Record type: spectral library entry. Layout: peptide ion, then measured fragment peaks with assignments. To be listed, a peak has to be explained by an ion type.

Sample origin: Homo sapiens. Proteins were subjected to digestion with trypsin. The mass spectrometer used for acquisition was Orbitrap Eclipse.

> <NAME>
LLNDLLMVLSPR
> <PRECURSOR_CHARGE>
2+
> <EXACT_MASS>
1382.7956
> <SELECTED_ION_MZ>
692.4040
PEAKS
1157.634: 100 <y10>
1043.602: 34 <y9>
815.484: 81 <y7>
702.394: 74 <y6>
571.360: 48 <y5>
472.292: 41 <y4>
456.245: 44 <b4>
359.203: 31 <y3>
343.164: 27 <int. LND>
272.174: 24 <y2>
227.176: 45 <b2>
199.180: 71 <a2>
Confidence in the match: very strong, 99%